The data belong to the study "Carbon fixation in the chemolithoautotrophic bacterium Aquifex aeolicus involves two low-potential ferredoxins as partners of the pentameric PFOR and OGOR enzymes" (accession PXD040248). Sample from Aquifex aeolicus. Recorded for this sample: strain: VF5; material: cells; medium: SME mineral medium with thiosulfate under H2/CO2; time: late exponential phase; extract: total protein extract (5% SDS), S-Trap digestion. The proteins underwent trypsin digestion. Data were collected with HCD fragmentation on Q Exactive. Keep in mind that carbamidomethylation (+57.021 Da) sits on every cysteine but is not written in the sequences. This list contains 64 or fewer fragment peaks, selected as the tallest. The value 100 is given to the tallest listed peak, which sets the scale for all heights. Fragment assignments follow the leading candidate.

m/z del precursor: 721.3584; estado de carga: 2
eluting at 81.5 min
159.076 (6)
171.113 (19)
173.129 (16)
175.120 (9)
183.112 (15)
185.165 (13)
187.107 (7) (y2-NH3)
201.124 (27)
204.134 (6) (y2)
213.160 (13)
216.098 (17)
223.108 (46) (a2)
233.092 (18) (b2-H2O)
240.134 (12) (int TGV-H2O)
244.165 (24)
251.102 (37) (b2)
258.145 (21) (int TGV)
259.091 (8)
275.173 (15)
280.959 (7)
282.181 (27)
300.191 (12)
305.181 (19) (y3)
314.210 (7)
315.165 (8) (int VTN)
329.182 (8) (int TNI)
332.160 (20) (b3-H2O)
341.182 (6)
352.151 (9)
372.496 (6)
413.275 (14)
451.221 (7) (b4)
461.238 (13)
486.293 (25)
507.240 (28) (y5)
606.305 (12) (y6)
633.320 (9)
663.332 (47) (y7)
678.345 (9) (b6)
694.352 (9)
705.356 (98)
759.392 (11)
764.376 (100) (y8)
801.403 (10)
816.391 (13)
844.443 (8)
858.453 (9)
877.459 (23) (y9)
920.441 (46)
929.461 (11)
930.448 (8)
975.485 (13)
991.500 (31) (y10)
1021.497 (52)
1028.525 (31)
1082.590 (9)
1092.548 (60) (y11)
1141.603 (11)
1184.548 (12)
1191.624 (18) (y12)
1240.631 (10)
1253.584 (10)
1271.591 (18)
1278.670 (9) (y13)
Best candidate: YSVTNITGVSDTGK
Match confidence: 0.90
PTMs: none
Intensity explained: 44%
Bonds covered: 11 of 13
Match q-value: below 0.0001
Source protein: KaiC domain-containing protein (aq_204, O66582)
Location: 70-83
Stretches of unproven order: S10-D11, G13-K14